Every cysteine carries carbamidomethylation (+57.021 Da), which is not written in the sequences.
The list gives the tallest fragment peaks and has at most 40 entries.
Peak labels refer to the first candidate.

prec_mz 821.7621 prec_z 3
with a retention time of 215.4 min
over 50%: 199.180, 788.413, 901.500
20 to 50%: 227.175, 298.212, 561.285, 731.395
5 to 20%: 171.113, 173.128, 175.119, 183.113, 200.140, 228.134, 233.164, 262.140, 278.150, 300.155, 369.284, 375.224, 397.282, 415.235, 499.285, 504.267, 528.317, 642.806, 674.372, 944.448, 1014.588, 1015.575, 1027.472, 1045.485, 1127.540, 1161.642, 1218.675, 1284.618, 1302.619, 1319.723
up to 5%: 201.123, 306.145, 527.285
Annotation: 788.413 y8 | 199.180 a2 | 901.500 y9 | 227.175 b2 | 561.285 y5 | 298.212 b3 | 731.395 y7 | 262.140 y2 | 1014.588 y10 | 375.224 y3 | 1045.485 b10 | 397.282 b4 | 1319.723 y13 | 1218.675 y12 | 1027.472 b10-H2O | 1302.619 b13 | 674.372 y6 | 228.134 int. LGG | 369.284 a4 | 504.267 y4 | 171.113 int. AV | 1284.618 b13-H2O | 173.128 int. TV-CO | 183.113 int. TV-H2O | 528.317 b5 | 499.285 y10-NH3 2+ | 415.235 int. IAVM | 1161.642 y11 | 944.448 b9 | 300.155 int. IGE | 306.145 int. TGF | 201.123 int. TV
Candidates:
#1 LIAVMGDEDTVTGFLLGGIGELDK (99%)
Calculated mass: 2462.2614 Da; Mass error: +1.2 ppm; Intensity explained: 92%; Bonds covered: 18 of 23; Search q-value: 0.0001; Measured neutral mass: 2462.264 Da

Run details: The sample comes from Taeniopygia guttata. Gonads dounced in RIPA buffer, 150 µg protein run on NuPAGE gel, 4 molecular-weight fractions per sample, in-gel trypsin digestion, StageTip desalting; EASY-nLC 1200 C18 215-min gradient, Q Exactive HF Top20 DDA, MaxQuant LFQ. Sample conditions: run type: fraction series; extract: RIPA buffer protein extract, SDS-PAGE in-gel tryptic digest. The digestion used trypsin. Fragmentation method: HCD.